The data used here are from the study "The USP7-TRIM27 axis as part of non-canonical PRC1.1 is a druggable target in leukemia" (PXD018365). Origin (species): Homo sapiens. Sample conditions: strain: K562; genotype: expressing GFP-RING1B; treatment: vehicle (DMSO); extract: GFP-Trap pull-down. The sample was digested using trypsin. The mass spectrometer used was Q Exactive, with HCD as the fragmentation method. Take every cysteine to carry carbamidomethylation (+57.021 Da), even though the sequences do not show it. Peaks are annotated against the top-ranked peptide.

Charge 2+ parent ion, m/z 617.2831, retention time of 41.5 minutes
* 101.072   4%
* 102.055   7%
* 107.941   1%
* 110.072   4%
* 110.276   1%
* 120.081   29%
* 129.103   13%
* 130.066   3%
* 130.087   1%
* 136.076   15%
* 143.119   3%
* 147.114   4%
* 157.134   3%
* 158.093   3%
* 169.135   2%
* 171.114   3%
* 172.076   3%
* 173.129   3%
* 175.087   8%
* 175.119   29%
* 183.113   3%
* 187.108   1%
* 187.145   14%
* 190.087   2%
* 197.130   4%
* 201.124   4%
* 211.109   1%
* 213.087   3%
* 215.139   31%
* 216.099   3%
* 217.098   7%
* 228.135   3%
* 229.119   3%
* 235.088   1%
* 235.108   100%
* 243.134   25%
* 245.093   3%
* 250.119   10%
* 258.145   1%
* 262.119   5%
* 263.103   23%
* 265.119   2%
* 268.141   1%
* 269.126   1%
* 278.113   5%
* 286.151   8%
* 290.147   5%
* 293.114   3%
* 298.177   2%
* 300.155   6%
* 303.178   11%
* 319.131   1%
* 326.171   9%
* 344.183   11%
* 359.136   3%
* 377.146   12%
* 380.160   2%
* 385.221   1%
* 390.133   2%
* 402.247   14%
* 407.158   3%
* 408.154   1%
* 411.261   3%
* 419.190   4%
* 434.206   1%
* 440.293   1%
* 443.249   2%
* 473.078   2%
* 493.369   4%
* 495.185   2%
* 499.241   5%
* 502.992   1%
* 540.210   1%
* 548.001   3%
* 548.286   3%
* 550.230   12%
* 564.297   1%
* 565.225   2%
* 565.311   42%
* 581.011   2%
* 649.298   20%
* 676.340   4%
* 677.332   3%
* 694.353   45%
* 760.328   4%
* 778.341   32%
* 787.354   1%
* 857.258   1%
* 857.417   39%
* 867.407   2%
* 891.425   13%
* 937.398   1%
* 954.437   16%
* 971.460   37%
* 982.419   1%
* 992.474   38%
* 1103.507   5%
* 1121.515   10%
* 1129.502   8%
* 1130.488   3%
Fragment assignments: 175.119 (y1), 303.178 (y2), 402.247 (y3), 565.311 (y4), 694.353 (y5), 857.417 (y6), 971.460 (y7), 263.103 (b2), 377.146 (b3), 540.210 (b4), 158.093 (y1-NH3), 286.151 (y2-NH3), 385.221 (y3-NH3), 548.286 (y4-NH3), 676.340 (y5-H2O), 677.332 (y5-NH3), 954.437 (y7-NH3), 245.093 (b2-H2O), 359.136 (b3-H2O), 235.108 (a2), 228.135 (int(VQ)), 250.119 (int(NY-CO)), 262.119 (int(FN)), 265.119 (int(YE-CO)), 278.113 (int(NY)), 293.114 (int(YE)), 407.158 (int(NYE)), 101.072 (imm. Q), 102.055 (imm. E), 120.081 (imm. F), 136.076 (imm. Y)
Candidates:
#1 DFNYEYVQR, 0.99
Mass error: +4.4 ppm
Bond coverage: 7 of 8
Protein match: Lysine-specific demethylase 2B (KDM2B, Q8NHM5)
Measured neutral mass: 1232.552 Da